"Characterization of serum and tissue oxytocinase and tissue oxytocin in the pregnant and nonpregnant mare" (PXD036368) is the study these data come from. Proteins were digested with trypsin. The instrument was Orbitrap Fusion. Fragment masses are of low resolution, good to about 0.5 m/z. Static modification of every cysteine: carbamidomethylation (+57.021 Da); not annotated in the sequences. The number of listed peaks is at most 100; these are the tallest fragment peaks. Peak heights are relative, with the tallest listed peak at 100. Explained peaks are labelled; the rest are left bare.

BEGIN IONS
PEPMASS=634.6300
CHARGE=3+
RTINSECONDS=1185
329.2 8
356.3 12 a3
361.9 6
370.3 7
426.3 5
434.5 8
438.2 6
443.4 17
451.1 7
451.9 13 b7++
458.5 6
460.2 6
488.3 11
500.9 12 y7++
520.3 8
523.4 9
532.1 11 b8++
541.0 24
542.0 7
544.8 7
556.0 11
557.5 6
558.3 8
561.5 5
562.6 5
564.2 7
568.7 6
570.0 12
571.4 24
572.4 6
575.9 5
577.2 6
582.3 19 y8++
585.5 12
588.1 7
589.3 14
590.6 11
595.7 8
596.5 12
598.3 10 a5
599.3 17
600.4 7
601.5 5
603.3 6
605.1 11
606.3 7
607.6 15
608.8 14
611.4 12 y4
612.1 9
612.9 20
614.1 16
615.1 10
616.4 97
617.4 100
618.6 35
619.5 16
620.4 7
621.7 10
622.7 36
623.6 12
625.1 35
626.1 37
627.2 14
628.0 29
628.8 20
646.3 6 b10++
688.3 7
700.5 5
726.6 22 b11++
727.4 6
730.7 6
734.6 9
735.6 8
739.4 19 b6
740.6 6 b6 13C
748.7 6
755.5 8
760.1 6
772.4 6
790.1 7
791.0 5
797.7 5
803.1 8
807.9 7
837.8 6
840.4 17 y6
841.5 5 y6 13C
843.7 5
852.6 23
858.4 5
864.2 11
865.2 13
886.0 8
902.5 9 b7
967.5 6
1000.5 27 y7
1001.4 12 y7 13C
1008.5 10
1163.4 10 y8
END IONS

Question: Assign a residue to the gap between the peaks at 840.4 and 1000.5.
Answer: The step is 160.1; cysteine (C) with carbamidomethylation has residue mass 160.0 and matches it.

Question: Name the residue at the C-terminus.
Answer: Residue: arginine (R).

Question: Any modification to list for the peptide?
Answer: Negative.

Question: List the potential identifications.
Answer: IRNNQLYCNDCYLR
Probability: 0.99

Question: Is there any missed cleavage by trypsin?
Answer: 1 found, after R2.

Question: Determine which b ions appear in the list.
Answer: b6, b7, b8, b10 and b11.

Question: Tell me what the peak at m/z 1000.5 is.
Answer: At m/z 1000.5: y7, corresponding to the last 7 residues (CNDCYLR), charge 1+.